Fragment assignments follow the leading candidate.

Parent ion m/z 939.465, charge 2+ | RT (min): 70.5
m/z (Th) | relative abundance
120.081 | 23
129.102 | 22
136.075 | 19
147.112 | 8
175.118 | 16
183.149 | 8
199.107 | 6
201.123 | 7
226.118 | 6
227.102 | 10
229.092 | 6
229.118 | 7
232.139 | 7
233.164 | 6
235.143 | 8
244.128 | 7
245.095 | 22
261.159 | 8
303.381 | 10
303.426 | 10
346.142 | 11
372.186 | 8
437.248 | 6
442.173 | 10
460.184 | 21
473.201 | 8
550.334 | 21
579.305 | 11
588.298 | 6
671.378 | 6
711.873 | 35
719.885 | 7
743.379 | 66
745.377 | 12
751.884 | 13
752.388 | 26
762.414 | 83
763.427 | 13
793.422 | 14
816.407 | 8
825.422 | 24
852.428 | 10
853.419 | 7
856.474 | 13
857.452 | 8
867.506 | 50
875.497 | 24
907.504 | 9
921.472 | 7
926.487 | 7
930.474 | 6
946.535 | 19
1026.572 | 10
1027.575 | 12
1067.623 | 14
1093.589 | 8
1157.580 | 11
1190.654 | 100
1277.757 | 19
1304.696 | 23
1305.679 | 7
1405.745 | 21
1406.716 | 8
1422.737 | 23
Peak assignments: 175.12 = y1 +R | 437.25 = y3 +YV | 550.33 = y4 +L | 762.41 = y6 +PD | 875.50 = y7 +I | 946.54 = y8 +A | 1190.65 = y10 +PF | 1304.70 = y11 +N | 1405.75 = y12 +T | 825.42 = y14++ +PM[+15.9949] | 229.09 = b2 +NN | 793.42 = y14-CH4SO++ | 816.41 = y14-H2O++ | 201.12 = int DL-CO | 229.12 = int DL | 245.10 = int PM[+15.9949] | 346.14 = int PM[+15.9949]T | 460.18 = int NPM[+15.9949]T | 588.30 = int PDLYV | 120.08 = F immonium | 136.08 = Y immonium
Peptide matches:
* NNPM[+15.9949]TNPFAIPDLYVR: 99%
Mods: oxidation on M4; Bonds covered: 10 of 15; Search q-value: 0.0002; Order not fixed by the main ion series: P3-M4, P7-F8, P11-D12, Y14-V15

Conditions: Protein cleavage by trypsin. Frag. method: HCD.